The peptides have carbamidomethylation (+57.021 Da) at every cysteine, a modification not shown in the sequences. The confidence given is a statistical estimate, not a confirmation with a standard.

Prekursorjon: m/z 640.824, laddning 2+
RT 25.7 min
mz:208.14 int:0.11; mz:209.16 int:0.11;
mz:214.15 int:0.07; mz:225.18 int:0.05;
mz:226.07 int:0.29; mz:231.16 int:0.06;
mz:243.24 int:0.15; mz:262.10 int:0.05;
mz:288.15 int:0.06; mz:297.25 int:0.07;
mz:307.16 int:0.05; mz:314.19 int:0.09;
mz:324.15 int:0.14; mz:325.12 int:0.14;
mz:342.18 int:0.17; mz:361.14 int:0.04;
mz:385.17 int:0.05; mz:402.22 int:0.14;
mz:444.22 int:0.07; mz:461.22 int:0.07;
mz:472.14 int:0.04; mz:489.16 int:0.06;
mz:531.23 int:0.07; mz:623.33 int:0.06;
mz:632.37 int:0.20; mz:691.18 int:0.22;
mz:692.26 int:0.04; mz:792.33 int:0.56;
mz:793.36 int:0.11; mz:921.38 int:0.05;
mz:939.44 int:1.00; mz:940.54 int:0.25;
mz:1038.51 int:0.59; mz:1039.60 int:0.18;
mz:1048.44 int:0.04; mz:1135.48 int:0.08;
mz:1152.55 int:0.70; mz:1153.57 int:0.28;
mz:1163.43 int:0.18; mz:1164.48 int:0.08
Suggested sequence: KNVFTCENIR, probability 99%
Theoretical neutral mass: 1279.6343 Da
Bonds covered: 8 of 9
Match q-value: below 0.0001
Protein match: Isochorismatase (dhbB, P45743)
Location: 227-236
Organism: Bacillus subtilis
Annotated peaks:
225.18  b2-H2O
226.07  b2-NH3
243.24  b2
288.15  y2
314.19  a3
324.15  b3-H2O
342.18  b3
385.17  y3-NH3
402.22  y3
472.14  b4-NH3
489.16  b4
531.23  y4
691.18  y5
692.26  y5 M+1
792.33  y6
793.36  y6 M+1
921.38  y7-H2O
939.44  y7
940.54  y7 M+1
1038.51  y8
1039.60  y8 M+1
1135.48  y9-NH3
1152.55  y9
1153.57  y9 M+1

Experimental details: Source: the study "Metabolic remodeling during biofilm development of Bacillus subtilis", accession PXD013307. The sample was prepared from Bacillus subtilis subsp. subtilis NCIB 3610 = ATCC 6051 = DSM 10. Recorded for this sample: strain: NCIB 3610; material: pellicle biofilm cells; time: 28 h. Protease: trypsin. Fragmentation used: HCD. The fragment scans are low resolution (about ±0.5 m/z).